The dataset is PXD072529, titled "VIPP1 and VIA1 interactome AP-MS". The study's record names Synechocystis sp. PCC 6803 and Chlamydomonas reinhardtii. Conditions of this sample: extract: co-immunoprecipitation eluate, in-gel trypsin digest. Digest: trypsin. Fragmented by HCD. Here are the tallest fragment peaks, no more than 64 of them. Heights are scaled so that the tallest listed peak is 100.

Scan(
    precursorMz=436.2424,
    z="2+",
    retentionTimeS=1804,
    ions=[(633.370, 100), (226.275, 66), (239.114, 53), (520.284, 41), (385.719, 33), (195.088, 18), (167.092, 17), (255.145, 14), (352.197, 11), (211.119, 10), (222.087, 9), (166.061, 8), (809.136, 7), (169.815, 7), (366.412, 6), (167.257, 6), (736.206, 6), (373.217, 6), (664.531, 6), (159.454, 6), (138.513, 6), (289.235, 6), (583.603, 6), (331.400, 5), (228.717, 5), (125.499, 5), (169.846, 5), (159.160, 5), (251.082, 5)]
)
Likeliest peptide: THLFTPR
Chance of being right: 0.99
Modifications: none
Chemical formula: C40H62N12O10
Theoretical neutral mass: 870.4712 Da
Error: -1.1 ppm
Matched intensity: 56%
Species: Chlamydomonas reinhardtii
Residues whose order the peaks leave open: T5-R7
Peak annotations: 373.217 = y3, 520.284 = y4, 633.370 = y5, 385.719 = y6++, 239.114 = b2, 352.197 = b3, 255.145 = y2-NH3, 211.119 = a2